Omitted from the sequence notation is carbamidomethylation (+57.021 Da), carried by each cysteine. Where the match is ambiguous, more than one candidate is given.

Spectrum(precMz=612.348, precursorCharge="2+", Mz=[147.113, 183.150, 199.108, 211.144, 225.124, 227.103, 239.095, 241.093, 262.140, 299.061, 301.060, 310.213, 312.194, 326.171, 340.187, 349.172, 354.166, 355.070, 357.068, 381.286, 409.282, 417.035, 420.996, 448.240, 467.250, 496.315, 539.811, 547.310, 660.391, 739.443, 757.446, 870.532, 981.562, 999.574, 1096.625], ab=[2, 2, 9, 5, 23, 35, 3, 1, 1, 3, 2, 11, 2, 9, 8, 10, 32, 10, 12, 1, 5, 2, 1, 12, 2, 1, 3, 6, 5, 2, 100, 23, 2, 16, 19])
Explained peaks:
147.113 → y1 +K
262.140 → y2 +D
349.172 → y3 +S
448.240 → y4 +V
547.310 → y5 +V
660.391 → y6 +L
757.446 → y7 +P
870.532 → y8 +L
999.574 → y9 +E
1096.625 → y10 +P
225.124 → b2 +[+27.9949]-VP
354.166 → b3 +E
467.250 → b4 +L
739.443 → y7-18
981.562 → y9-18
539.811 → y10-18^2+
326.171 → a3
183.150 → int(LP-28)
199.108 → int(PE-28)
211.144 → int(LP)
227.103 → int(PE)
310.213 → int(PLV)
340.187 → int(PEL)
409.282 → int(PLVV)
496.315 → int(PLVVS)
Plausible peptides:
1) [+27.9949]-VPELPLVVSDK, probability 0.85
2) another sequence or form, probability 0.15
Chemical formula: C56H94N12O18 | Matched intensity: 90% | Bonds covered: 10 of 10 | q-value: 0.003 | Order not fixed by the main ion series: none

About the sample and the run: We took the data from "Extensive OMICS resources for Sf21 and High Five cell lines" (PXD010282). The study's record names Spodoptera frugiperda and Trichoplusia ni. The sample: strain: High Five; material: cells; extract: tryptic peptides, high pH reversed-phase prefractionated; method: MaxQuant Andromeda peak list, HCD FTMS. Protease used: trypsin. These are deconvoluted peaks, so an ion of higher charge, the precursor included, can appear at its 1+ m/z.